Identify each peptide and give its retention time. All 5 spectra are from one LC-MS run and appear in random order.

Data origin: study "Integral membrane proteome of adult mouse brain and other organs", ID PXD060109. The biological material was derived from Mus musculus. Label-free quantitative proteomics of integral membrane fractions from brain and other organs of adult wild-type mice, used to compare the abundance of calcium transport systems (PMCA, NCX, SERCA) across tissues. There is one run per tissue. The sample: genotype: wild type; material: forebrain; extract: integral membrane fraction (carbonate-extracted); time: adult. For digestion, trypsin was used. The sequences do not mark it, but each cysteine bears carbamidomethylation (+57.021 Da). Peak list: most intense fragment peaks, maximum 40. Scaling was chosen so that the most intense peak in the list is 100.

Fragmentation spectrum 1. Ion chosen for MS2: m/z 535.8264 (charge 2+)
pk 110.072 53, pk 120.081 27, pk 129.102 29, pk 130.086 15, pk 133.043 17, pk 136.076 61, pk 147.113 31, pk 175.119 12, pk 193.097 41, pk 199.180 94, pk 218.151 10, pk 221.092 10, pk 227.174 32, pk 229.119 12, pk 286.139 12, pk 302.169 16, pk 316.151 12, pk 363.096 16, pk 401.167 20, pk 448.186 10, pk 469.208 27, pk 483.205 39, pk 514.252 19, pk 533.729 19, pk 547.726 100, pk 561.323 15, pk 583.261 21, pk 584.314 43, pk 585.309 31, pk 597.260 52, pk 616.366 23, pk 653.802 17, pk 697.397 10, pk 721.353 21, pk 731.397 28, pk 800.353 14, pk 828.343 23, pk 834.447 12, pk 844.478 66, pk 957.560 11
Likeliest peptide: IIIDGIDIAK
Est. probability: 0.99
Other contenders: n/a
Interpreted peaks:
y1+: 147.113
y2+: 218.151
y6+: 616.366
y7+: 731.397
y8+: 844.478
y9+: 957.560
b2+: 227.174
y1-H2O+: 129.102
y1-NH3+: 130.086
a2+: 199.180
int. IDG: 286.139
int. DGID: 401.167
Eluted at 104.4 min

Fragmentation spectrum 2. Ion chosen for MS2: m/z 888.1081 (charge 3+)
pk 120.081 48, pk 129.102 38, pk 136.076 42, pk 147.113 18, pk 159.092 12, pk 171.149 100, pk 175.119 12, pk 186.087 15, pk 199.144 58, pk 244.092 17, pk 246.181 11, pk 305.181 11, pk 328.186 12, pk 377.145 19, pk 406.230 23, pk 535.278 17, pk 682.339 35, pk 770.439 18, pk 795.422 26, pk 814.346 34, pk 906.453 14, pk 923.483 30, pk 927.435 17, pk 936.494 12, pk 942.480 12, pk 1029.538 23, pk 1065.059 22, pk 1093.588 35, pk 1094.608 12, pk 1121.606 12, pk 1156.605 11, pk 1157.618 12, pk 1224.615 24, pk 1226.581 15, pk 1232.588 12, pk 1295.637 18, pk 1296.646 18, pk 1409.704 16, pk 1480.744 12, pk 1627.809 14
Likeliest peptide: VVETEDAYKFAGQMGIQLFETSAK
Est. probability: 0.99
Other contenders: n/a
Interpreted peaks:
y1+: 147.113
y3+: 305.181
y4+: 406.230
y6+: 682.339
y7+: 795.422
y8+: 923.483
y10+: 1093.588
y13+: 1409.704
y14+: 1480.744
y15+: 1627.809
y22++: 1232.588
b2+: 199.144
b3+: 328.186
y1-H2O+: 129.102
y8-NH3+: 906.453
a2+: 171.149
int. GQ: 186.087
imm(F): 120.081
imm(Y): 136.076
Eluted at 134.0 min

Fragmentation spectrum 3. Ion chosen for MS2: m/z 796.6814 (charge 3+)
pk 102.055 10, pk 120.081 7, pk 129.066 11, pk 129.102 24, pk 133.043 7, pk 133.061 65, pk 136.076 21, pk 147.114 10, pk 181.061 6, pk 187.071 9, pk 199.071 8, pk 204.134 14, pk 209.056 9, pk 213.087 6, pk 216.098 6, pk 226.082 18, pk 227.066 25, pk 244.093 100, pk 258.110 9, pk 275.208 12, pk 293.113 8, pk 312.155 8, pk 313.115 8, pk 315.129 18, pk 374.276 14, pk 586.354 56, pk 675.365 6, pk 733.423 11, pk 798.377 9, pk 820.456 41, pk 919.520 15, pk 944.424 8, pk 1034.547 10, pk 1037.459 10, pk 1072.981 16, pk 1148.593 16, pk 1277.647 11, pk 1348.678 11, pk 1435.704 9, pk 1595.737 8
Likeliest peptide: DQAGEYECSAENDVSFPDVKK
Est. probability: 0.99
Other contenders: n/a
Interpreted peaks:
y1+: 147.114
y2+: 275.208
y3+: 374.276
y5+: 586.354
y6+: 733.423
y7+: 820.456
y8+: 919.520
y9+: 1034.547
y10+: 1148.593
y11+: 1277.647
y12+: 1348.678
y13+: 1435.704
y14+: 1595.737
y14++: 798.377
y16++: 944.424
y18++: 1037.459
y19++: 1072.981
b2+: 244.093
b3+: 315.129
y1-H2O+: 129.102
b2-H2O+: 226.082
b2-NH3+: 227.066
a2+: 216.098
int. AG: 129.066
int. GE: 187.071
int. PD: 213.087
int. AGE: 258.110
int. EY: 293.113
int. PDV: 312.155
imm(E): 102.055
imm(F): 120.081
imm(C(cam)): 133.043
imm(Y): 136.076
Eluted at 85.2 min

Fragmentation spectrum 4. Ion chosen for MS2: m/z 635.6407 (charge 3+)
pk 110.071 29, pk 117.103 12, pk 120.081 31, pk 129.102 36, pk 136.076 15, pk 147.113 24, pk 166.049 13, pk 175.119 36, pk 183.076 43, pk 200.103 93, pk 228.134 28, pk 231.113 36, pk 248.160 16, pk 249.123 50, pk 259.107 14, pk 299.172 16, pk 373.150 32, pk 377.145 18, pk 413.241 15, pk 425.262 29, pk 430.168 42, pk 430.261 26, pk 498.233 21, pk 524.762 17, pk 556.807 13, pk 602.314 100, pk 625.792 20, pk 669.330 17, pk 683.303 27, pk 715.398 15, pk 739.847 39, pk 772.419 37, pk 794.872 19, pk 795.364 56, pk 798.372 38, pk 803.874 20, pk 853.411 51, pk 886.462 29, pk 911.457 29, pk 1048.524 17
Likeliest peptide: AQVQLDSDHLEEDIHR
Est. probability: 0.99
Other contenders: n/a
Interpreted peaks:
y1+: 175.119
y3+: 425.262
y5+: 669.330
y6+: 798.372
y7+: 911.457
y8+: 1048.524
y8++: 524.762
y10++: 625.792
y11++: 683.303
y12++: 739.847
y13++: 803.874
y14++: 853.411
b2+: 200.103
b3+: 299.172
y13-H2O++: 794.872
y13-NH3++: 795.364
b2-NH3+: 183.076
int. QV: 228.134
imm(H): 110.071
Eluted at 74.3 min

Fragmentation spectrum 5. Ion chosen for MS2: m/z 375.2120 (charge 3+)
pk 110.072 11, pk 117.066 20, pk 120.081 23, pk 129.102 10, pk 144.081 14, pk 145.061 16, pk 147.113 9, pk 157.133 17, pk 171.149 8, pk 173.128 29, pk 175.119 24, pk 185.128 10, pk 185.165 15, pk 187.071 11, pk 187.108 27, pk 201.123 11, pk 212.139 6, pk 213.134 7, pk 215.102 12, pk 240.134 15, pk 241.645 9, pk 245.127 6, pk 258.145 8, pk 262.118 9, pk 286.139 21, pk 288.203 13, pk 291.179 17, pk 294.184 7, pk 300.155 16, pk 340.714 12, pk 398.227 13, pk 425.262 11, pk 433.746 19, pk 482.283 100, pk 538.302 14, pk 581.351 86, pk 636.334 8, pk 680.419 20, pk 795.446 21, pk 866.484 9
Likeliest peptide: GSLADVVGHLR
Est. probability: 0.99
Other contenders: n/a
Interpreted peaks:
y1+: 175.119
y2+: 288.203
y3+: 425.262
y3++: 213.134
y4+: 482.283
y4++: 241.645
y5+: 581.351
y5++: 291.179
y6+: 680.419
y6++: 340.714
y7+: 795.446
y7++: 398.227
y8+: 866.484
y8++: 433.746
b2+: 145.061
b3+: 258.145
b3-H2O+: 240.134
a2+: 117.066
int. LA-CO: 157.133
int. SL-CO: 173.128
int. LA: 185.128
int. AD: 187.071
int. DV-CO: 187.108
int. SL: 201.123
int. DV: 215.102
int. ADV: 286.139
int. LAD: 300.155
imm(H): 110.072
Eluted at 91.2 min